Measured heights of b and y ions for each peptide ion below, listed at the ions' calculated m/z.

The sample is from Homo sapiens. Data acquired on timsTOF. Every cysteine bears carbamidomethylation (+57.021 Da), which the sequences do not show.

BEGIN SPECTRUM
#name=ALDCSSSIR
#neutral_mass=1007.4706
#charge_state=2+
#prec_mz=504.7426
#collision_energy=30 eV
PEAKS
{288.203, 26} "y2";{300.155, 29} "b3";{375.235, 30} "y3";{462.267, 15} "y4";{547.218, 11} "b5";{549.299, 95} "y5";
{709.330, 66} "y6";{721.282, 10} "b7";{824.357, 100} "y7";{834.366, 11} "b8";{937.441, 18} "y8"
END SPECTRUM

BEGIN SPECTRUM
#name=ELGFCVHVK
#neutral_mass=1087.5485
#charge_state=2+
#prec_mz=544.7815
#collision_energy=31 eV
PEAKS
{246.181, 52} "y2";{300.155, 45} "b3";{383.240, 42} "y3";{447.224, 22} "b4";{482.309, 43} "y4";{607.254, 14} "b5";
{642.339, 38} "y5";{706.323, 14} "b6";{789.408, 57} "y6";{843.382, 34} "b7";{846.429, 100} "y7";{942.450, 41} "b8";
{959.513, 35} "y8"
END SPECTRUM

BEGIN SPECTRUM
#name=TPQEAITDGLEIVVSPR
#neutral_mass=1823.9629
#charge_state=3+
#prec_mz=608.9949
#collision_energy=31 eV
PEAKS
{359.204, 100} "y3";{458.272, 64} "y4";{527.246, 24} "b5";{557.341, 26} "y5";{670.425, 66} "y6";{741.378, 28} "b7";
{799.467, 31} "y7";{1026.510, 47} "b10";{1155.553, 62} "b11"
END SPECTRUM

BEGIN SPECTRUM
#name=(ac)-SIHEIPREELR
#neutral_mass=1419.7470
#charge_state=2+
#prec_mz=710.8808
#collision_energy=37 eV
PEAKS
{243.134, 3} "b2";{288.203, 100} "y2";{546.288, 11} "y4";{702.389, 40} "y5";{1004.516, 4} "b8";{1133.559, 34} "b9";
{1246.643, 3} "b10"
END SPECTRUM